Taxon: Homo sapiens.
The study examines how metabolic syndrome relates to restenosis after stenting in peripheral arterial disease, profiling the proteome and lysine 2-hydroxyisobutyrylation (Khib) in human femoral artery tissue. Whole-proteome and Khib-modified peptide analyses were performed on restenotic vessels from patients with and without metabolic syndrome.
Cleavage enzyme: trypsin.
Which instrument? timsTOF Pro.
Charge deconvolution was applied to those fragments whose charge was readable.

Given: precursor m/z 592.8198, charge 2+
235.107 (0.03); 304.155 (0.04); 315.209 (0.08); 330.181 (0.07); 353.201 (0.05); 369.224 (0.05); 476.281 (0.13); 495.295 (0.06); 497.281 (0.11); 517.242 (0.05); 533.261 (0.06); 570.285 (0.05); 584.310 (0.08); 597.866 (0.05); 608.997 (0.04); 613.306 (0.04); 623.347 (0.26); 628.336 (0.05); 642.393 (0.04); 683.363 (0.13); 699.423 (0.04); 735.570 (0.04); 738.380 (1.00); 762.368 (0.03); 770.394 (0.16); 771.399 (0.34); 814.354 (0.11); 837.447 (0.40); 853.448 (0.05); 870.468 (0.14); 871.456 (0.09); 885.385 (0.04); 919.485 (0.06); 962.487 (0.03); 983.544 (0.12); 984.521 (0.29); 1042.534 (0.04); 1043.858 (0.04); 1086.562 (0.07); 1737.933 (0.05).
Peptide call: VTFVN(deam)FTVTR [very high]
Modifications: deamidation on N5
Calculated mass: 1183.6237 Da
Intensity explained: 48%
Backbone bonds with an ion: 5 of 9
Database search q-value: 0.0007
Neutral mass: 1183.625 Da
Order not fixed by the main ion series: V1-T2, T7-R10
Identified fragments:
235.107 (0.03) none; 304.155 (0.04) none; 315.209 (0.08) none; 330.181 (0.07) b3-H2O; 353.201 (0.05) none; 369.224 (0.05) none; 476.281 (0.13) y4; 495.295 (0.06) none; 497.281 (0.11) none; 517.242 (0.05) none; 533.261 (0.06) none; 570.285 (0.05) none; 584.310 (0.08) precursor-NH3++; 597.866 (0.05) none; 608.997 (0.04) none; 613.306 (0.04) none; 623.347 (0.26) y5; 628.336 (0.05) none; 642.393 (0.04) none; 683.363 (0.13) none; 699.423 (0.04) none; 735.570 (0.04) none; 738.380 (1.00) y6; 762.368 (0.03) none; 770.394 (0.16) none; 771.399 (0.34) none; 814.354 (0.11) none; 837.447 (0.40) y7; 853.448 (0.05) none; 870.468 (0.14) none; 871.456 (0.09) none; 885.385 (0.04) none; 919.485 (0.06) none; 962.487 (0.03) none; 983.544 (0.12) none; 984.521 (0.29) y8; 1042.534 (0.04) none; 1043.858 (0.04) none; 1086.562 (0.07) none; 1737.933 (0.05) none.